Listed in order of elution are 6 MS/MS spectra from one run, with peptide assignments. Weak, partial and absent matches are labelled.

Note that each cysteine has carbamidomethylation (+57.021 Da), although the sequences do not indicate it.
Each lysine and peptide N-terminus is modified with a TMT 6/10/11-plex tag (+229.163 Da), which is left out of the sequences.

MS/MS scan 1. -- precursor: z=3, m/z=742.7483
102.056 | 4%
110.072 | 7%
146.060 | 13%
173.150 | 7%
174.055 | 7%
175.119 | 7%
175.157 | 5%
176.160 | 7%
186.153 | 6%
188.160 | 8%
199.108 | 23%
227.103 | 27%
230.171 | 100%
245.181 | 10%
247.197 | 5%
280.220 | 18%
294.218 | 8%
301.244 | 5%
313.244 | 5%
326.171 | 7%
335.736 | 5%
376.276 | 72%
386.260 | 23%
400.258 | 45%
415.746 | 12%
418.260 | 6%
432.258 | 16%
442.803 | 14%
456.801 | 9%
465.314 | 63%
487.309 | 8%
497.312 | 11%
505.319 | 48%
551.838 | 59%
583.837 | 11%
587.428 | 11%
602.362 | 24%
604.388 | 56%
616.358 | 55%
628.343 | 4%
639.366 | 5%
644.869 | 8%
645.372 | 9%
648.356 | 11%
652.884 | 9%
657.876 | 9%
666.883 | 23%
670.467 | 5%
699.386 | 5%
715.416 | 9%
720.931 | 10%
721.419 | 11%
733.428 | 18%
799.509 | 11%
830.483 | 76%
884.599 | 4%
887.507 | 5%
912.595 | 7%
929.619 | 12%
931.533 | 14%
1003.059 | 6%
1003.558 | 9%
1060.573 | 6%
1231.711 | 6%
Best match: KM(ox)EIW(kyn)ETPEVEK, 90%
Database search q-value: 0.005
Labelled peaks: 102.056 -> Imm-E; 230.171 -> tag ion; 294.218 -> b1 2+; 326.171 -> internal PEV; 376.276 -> y1; 415.746 -> y5 2+; 432.258 -> b3 2+; 487.309 -> y2-H2O; 505.319 -> y2; 583.837 -> b5 2+; 587.428 -> b1; 604.388 -> y3; 648.356 -> b6 2+; 670.467 -> b2-CH4SO; 715.416 -> y4-H2O; 721.419 -> precursor-CH4SO 3+; 733.428 -> y4; 799.509 -> b3-CH4SO; 830.483 -> y5; 912.595 -> b4-CH4SO; 931.533 -> y6; 1060.573 -> y7; 1231.711 -> b6-CH4SO

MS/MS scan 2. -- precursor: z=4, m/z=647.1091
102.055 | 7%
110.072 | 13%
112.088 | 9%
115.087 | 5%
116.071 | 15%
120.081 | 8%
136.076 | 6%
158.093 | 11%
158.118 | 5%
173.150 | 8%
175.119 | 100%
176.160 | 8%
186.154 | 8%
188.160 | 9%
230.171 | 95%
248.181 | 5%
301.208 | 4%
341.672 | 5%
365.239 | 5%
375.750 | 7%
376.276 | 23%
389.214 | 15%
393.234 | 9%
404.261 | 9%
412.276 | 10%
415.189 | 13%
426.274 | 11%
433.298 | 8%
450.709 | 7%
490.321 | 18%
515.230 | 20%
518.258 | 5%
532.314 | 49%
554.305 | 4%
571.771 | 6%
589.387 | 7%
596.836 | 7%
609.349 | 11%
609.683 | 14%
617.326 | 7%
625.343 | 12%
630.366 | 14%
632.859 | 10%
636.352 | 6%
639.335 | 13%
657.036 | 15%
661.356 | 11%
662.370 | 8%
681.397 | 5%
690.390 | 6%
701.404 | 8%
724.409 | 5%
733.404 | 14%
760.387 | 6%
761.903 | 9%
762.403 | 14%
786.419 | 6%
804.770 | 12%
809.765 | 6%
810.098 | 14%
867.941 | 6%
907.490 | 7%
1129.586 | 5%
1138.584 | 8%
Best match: YKTPDEEFKE(me)VEVDR, 90%
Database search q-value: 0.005
Labelled peaks: 102.055 -> Imm-E; 112.088 -> Imm-R-NH3; 120.081 -> Imm-F; 136.076 -> Imm-Y; 158.093 -> y1-NH3; 175.119 -> y1; 230.171 -> tag ion; 365.239 -> a1; 375.750 -> b2 2+; 389.214 -> y3; 393.234 -> b1; 426.274 -> b3 2+; 518.258 -> y4; 532.314 -> b5 2+; 596.836 -> b6 2+; 609.349 -> b9 3+; 609.683 -> b9 3+ isotope; 617.326 -> y5; 632.859 -> y8 2+; 657.036 -> b10 3+; 661.356 -> b7 2+; 760.387 -> y6; 761.903 -> y10 2+; 762.403 -> y10 2+ isotope; 867.941 -> y12 2+

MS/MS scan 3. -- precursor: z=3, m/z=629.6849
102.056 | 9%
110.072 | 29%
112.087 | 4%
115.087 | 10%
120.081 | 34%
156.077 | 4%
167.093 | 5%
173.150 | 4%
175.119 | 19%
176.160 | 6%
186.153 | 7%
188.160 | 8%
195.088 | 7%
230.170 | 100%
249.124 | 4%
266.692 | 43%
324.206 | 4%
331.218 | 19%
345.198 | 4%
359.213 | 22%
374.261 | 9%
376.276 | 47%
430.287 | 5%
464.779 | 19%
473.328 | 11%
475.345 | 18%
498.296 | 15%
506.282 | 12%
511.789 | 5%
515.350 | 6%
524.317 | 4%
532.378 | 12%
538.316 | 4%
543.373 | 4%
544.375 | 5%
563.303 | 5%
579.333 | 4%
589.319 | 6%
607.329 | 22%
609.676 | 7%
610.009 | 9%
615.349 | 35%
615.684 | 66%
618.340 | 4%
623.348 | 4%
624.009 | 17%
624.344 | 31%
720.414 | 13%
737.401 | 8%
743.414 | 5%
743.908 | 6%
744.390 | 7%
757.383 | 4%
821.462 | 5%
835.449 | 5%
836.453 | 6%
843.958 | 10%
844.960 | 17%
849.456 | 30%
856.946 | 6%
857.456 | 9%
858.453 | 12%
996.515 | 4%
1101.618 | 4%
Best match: EFTLEFSRDRK as its M+1 isotope, 90%
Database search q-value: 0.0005
Labelled peaks: 102.056 -> Imm-E; 112.087 -> Imm-R-NH3; 120.081 -> Imm-F; 230.170 -> tag ion; 266.692 -> y2 2+; 324.206 -> y3 2+; 331.218 -> a1; 359.213 -> b1; 376.276 -> y1; 506.282 -> b2; 515.350 -> y2-NH3; 532.378 -> y2; 579.333 -> a3; 589.319 -> b3-H2O; 607.329 -> b3; 623.348 -> precursor-H2O 3+; 720.414 -> b4; 821.462 -> a5; 849.456 -> b5

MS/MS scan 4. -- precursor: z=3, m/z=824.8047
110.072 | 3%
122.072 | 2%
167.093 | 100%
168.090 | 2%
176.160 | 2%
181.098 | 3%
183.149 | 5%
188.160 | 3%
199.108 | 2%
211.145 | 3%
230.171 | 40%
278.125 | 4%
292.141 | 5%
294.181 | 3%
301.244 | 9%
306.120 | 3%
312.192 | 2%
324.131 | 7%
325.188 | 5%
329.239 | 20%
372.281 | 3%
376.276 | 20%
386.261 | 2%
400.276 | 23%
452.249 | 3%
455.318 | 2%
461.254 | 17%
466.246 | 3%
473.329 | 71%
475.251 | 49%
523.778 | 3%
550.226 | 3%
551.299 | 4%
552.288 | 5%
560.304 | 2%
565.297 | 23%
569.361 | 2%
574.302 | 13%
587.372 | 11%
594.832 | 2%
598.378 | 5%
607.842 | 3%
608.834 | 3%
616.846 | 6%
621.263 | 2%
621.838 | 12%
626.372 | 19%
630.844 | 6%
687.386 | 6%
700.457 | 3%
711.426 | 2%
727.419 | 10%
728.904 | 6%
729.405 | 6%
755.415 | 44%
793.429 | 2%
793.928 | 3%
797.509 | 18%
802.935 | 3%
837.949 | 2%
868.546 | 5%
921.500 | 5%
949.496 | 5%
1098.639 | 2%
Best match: VAPEE(me)HPMLLTE(me)APLNPK, 25%; else VAPE(me)E(me)HPMLLTEAPLNPK, 5%
Same sequence; the site is what is uncertain.
Labelled peaks for the leading candidate: 110.072 -> Imm-H; 230.171 -> tag ion; 301.244 -> a1; 325.188 -> internal PLN; 329.239 -> b1; 372.281 -> a2; 376.276 -> y1; 400.276 -> b2; 455.318 -> y2-H2O; 473.329 -> y2; 569.361 -> y3-H2O; 587.372 -> y3; 598.378 -> a4; 626.372 -> b4; 700.457 -> y4; 793.928 -> b12-H2O 2+; 797.509 -> y5; 802.935 -> b12 2+; 868.546 -> y6

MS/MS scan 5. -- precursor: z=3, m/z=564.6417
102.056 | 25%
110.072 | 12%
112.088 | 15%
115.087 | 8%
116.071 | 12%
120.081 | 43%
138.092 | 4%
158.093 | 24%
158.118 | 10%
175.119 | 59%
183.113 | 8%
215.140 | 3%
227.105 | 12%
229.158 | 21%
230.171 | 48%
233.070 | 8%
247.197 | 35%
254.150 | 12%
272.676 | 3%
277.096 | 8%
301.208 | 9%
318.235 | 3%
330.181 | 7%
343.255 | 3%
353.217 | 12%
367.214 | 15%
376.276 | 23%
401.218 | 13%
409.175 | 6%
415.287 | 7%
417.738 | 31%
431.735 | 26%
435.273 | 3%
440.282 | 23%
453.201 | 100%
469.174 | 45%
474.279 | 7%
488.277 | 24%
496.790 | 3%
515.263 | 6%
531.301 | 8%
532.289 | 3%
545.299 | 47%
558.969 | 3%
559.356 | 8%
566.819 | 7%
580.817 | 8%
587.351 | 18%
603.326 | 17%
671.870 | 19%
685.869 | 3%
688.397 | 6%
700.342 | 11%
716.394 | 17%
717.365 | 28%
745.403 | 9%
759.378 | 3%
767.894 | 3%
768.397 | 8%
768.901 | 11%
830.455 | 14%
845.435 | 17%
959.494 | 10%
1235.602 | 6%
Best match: ARFEELNAD(-h2o)LFR, 90%
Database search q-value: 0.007
Labelled peaks: 102.056 -> Imm-E; 112.088 -> Imm-R-NH3; 120.081 -> Imm-F; 158.093 -> y1-NH3; 175.119 -> y1; 229.158 -> b2 2+; 230.171 -> tag ion; 301.208 -> b1; 367.214 -> b4 2+; 431.735 -> b5 2+; 435.273 -> y3; 440.282 -> b2-NH3; 488.277 -> b6 2+; 515.263 -> y4-NH3; 532.289 -> y4; 545.299 -> b7 2+; 558.969 -> precursor-NH3 3+; 580.817 -> b8 2+; 587.351 -> b3-NH3; 603.326 -> y5; 685.869 -> b10 2+; 700.342 -> y6-NH3; 716.394 -> b4-NH3; 717.365 -> y6; 830.455 -> y7; 845.435 -> b5-NH3; 959.494 -> y8; 1235.602 -> y10

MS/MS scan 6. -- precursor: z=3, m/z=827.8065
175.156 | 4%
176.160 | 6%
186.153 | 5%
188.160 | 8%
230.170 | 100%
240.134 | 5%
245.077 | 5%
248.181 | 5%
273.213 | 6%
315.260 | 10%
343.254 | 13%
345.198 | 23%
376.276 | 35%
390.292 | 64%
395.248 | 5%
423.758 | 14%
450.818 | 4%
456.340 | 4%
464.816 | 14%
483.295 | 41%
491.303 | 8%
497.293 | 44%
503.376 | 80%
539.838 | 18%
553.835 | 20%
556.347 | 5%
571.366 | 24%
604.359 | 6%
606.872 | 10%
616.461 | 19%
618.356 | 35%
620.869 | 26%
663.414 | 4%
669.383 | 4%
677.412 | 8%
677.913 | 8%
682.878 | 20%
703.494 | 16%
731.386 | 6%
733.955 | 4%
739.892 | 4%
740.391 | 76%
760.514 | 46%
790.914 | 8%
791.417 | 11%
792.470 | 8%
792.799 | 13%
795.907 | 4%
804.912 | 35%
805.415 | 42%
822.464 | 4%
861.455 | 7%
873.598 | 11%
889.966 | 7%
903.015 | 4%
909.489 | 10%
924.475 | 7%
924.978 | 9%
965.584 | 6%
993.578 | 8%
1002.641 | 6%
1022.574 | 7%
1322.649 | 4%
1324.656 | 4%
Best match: no reliable match

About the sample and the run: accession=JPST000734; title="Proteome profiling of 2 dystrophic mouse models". Sample: Mus musculus. Cleavage enzyme: trypsin. For these measurements the instrument was Q Exactive and fragmentation was done by HCD.